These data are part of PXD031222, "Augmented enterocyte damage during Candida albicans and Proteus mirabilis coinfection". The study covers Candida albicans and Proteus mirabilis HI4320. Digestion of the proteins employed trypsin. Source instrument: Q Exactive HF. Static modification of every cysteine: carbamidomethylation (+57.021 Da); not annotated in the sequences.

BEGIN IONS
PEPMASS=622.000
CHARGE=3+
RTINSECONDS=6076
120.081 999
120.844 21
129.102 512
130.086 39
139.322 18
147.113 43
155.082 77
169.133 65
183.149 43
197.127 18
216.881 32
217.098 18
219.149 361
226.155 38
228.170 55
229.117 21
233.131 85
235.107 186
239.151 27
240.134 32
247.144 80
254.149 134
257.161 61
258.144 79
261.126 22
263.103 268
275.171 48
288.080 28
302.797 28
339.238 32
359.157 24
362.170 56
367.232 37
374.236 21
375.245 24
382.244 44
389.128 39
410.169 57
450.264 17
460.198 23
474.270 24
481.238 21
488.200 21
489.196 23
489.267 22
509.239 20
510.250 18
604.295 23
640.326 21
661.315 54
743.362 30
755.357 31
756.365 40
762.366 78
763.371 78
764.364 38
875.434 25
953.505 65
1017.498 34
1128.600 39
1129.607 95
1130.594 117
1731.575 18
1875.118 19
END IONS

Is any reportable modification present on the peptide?
No, there is none to report.

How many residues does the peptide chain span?
It contains 17 residues.

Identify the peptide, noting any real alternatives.
VFDFVKPGVITGDDVQK (very high)

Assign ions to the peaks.
- 120.081: F immonium
- 129.102: y1-H2O
- 130.086: y1-NH3
- 147.113: y1
- 155.082: internal PG
- 219.149: a2
- 226.155: internal KP
- 228.170: internal VK
- 235.107: internal FD-CO
- 247.144: b2
- 254.149: internal PGV
- 257.161: y2-H2O
- 258.144: y2-NH3
- 263.103: internal FD
- 275.171: y2
- 288.080: internal GDD
- 362.170: b3
- 367.232: internal PGVI
- 374.236: y3
- 382.244: internal VKPG
- 389.128: internal TGDD
- 410.169: internal FDF
- 489.267: y4
- 509.239: b4
- 604.295: y5
- 661.315: y6
- 762.366: y7
- 1128.600: y11

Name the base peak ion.
Peak at m/z 120.081, assigned F immonium: the immonium ion of phenylalanine.

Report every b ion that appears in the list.
b2, b3 and b4.